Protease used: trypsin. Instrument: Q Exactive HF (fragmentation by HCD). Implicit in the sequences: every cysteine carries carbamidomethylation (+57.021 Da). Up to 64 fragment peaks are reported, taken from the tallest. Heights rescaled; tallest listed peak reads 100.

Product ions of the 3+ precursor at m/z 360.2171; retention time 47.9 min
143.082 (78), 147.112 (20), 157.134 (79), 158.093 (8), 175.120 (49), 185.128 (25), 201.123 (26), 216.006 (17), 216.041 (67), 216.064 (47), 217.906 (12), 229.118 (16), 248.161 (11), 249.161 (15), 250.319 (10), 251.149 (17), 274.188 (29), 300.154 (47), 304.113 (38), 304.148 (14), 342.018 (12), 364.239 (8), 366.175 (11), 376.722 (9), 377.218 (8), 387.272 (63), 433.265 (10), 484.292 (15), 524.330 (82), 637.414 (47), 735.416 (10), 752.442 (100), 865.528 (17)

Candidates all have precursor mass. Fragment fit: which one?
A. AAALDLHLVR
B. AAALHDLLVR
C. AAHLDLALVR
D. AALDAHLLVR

It's A: AAALDLHLVR. Match counts for b and y ions: 10 for A, 8 for B, 4 for C and 5 for D.

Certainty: 99%
Interpreted peaks: 143.082 b2 | 157.134 int(AL-CO) | 158.093 y1-NH3 | 175.120 y1 | 185.128 int(AL) | 201.123 int(LD-CO) | 229.118 int(LD) | 251.149 int(LH) | 274.188 y2 | 300.154 int(ALD) | 366.175 int(DLH) | 376.722 y6++ | 387.272 y3 | 433.265 y7++ | 524.330 y4 | 637.414 y5 | 735.416 y6-NH3 | 752.442 y6 | 865.528 y7